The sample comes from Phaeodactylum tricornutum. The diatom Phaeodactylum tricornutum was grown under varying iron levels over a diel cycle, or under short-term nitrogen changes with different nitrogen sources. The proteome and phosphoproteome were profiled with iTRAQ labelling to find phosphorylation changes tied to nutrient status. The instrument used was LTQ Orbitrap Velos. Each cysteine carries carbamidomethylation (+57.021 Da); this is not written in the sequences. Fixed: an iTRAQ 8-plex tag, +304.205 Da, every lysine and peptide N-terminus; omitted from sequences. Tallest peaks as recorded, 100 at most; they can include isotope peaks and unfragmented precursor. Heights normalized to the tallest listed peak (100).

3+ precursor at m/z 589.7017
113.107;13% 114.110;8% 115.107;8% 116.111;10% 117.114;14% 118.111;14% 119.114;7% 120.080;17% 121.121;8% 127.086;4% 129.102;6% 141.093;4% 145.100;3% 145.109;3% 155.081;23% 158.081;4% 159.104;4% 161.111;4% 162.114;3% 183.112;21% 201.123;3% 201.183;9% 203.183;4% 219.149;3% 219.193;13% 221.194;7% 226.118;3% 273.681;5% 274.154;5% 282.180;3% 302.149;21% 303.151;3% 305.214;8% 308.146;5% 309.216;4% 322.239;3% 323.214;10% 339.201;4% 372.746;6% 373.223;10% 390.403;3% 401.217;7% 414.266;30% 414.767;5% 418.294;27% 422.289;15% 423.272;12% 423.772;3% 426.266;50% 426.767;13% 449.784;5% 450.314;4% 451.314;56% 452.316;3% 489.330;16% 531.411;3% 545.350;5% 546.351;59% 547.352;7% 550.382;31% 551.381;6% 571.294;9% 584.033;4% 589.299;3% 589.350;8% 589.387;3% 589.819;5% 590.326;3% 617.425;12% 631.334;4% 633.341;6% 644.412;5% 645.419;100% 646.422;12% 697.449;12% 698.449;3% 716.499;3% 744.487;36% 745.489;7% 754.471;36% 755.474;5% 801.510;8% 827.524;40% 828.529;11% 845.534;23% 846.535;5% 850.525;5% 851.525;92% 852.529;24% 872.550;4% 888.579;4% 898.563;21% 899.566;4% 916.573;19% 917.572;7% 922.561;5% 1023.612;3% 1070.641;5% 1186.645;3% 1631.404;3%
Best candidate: IAGVVTAPGFVK (high)
Stretches of unproven order: none
Identified fragments: reporter ion at 113.107, reporter ion at 114.110, reporter ion at 115.107, reporter ion at 116.111, reporter ion at 117.114, reporter ion at 118.111, reporter ion at 119.114, reporter ion at 121.121, internal PG-CO at 127.086, internal PG at 155.081, internal VT-H2O at 183.112, internal VT at 201.123, internal APG at 226.118, internal PGF at 302.149, internal PGF+i at 303.151, intact tag at 305.214, internal PGFV at 401.217, b1 at 418.294, y5^2 at 426.266, y5^2+i at 426.767, y1 at 451.314, y1+i at 452.316, b2 at 489.330, b3 at 546.351, b3+i at 547.352, y2 at 550.382, y2+i at 551.381, a4 at 617.425, b4 at 645.419, b4+i at 646.422, y3 at 697.449, y3+i at 698.449, a5 at 716.499, b5 at 744.487, b5+i at 745.489, y4 at 754.471, y4+i at 755.474, b6-H2O at 827.524, b6-H2O+i at 828.529, b6 at 845.534, b6+i at 846.535, y5 at 851.525, y5+i at 852.529, a7 at 888.579, b7-H2O at 898.563, b7-H2O+i at 899.566, b7 at 916.573, b7+i at 917.572, y6 at 922.561, y7 at 1023.612, b9 at 1070.641